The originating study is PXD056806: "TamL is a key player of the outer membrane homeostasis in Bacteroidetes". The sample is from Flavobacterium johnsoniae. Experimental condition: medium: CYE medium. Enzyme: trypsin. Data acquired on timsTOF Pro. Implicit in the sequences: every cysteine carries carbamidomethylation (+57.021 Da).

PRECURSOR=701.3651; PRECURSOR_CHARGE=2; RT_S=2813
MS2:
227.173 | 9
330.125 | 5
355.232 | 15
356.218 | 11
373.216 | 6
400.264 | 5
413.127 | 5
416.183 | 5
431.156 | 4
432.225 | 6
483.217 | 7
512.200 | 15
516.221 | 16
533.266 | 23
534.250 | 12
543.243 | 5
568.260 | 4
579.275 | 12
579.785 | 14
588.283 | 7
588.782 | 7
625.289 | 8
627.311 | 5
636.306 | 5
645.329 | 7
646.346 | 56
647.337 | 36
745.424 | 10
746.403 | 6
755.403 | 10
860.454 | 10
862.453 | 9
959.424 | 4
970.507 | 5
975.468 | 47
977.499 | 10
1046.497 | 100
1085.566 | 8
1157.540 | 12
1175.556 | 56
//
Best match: LLQ[+0.9840]ADDVITNNGK, 99%
Formula: C59H100N16O23
Theoretical neutral mass: 1400.7147 Da
Mass error: +0.7 ppm
Intensity explained: 64%
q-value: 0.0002
Species: Flavobacterium johnsoniae
Measured neutral mass: 1400.716 Da
Residues whose order the peaks leave open: N10-K13
Ion assignments:
mz,ion
432.225,y4
533.266,y5
646.346,y6
745.424,y7
373.216,y7²⁺
860.454,y8
975.468,y9
1046.497,y10
1175.556,y11
588.283,y11²⁺
227.173,b2
356.218,b3
970.507,b9
1157.540,y11-H2O
579.275,y11-H2O²⁺
636.306,y12-NH3²⁺
588.782,y11²⁺+i